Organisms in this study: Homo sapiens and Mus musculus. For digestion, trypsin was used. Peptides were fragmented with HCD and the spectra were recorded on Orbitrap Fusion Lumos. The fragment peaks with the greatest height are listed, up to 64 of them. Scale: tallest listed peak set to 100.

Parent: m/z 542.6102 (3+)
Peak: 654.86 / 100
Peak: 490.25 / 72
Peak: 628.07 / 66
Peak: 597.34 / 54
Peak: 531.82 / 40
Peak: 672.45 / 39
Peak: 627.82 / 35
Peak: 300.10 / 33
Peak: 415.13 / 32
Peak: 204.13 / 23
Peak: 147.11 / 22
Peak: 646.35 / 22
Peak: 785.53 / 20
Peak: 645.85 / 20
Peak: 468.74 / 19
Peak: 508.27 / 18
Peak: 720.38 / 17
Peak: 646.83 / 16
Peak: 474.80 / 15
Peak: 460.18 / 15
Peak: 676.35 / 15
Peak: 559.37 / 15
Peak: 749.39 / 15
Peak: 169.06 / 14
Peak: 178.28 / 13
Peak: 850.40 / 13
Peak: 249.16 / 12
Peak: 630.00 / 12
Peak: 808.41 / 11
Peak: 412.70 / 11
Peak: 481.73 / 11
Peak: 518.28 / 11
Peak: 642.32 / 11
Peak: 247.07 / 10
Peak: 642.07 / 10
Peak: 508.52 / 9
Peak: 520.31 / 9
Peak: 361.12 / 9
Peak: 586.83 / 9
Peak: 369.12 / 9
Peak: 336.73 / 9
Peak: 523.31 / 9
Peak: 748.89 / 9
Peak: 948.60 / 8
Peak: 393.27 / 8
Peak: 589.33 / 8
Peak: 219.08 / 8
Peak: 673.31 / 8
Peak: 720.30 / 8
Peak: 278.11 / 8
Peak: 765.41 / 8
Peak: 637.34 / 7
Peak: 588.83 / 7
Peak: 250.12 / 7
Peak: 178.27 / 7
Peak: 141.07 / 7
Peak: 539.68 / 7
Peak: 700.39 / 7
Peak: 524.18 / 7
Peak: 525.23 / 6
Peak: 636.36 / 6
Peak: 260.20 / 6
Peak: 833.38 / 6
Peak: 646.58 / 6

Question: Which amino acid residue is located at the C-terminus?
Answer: K, that is, lysine.

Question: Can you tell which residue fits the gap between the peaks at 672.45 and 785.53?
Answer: Delta = 113.08; match: leucine or isoleucine (L/I) (residue mass 113.08).

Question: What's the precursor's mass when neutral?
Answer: 1624.809 Da, found by subtracting 1.00728 from the m/z and multiplying the difference by 3.

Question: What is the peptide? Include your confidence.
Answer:
1) EGMDMNYIIQRKK, probability 99%

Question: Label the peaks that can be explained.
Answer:
147.11,y1
169.06,b2-H2O
219.08,internal MD-CO
247.07,internal MD
250.12,internal NY-CO
278.11,internal NY
300.10,b3-H2O
336.73,y5++
361.12,internal DMN
393.27,y6++
415.13,b4-H2O
474.80,y7++
523.31,y8-NH3++
524.18,internal DMNY
531.82,y8++
559.37,y4
588.83,y9-NH3++
597.34,y9++
645.85,y10-H2O++
646.35,y10-NH3++
654.86,y10++
672.45,y5
720.38,y11++
748.89,y12++
749.39,y12++ isotope
785.53,y6
948.60,y7

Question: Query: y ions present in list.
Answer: y1, y4, y5, y6, y7, y8, y9, y10, y11 and y12.

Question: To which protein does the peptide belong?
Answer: SAP30-binding protein (SAP30BP, Q9UHR5, Homo sapiens), residues 145 to 157; it is shared, with other genes numbering 1.

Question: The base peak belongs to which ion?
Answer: The m/z 654.86 peak is y10++, meaning the last 10 residues (DMNYIIQRKK), charge 2+.